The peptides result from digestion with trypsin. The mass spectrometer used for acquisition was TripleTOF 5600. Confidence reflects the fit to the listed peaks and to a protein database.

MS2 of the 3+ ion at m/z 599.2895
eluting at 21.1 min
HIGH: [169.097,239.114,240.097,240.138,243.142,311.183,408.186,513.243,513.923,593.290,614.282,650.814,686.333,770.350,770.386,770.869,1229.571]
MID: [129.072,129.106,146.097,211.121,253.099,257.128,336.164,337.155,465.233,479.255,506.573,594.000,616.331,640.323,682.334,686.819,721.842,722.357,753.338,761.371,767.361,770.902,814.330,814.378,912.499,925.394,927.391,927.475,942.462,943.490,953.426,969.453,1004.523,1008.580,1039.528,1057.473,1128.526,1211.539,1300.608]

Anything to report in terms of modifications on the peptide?
No.

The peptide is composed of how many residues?
A total of 17 residues.

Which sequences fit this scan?
QQPAAATADKAETHDEL (prob. 99%)

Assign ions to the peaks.
239.114: b2-18, 240.097: b2-17, 593.290: parent-18^3, 614.282: y5, 240.138: int. PAA, 513.923: y15^3, 770.350: y15^2, 686.333: y13^2, 513.243: y4, 408.186: b4-17, 1229.571: y11, 169.097: int. PA, 243.142: y2-18, 650.814: y12^2, 337.155: b3-17, 721.842: y14^2, 257.128: b2, 722.357: b8-17, 942.462: y8, 253.099: int. HD, 1128.526: y10, 814.378: y7, 1057.473: y9, 1211.539: y11-18, 336.164: b3-18, 761.371: y15-18^2, 1300.608: y12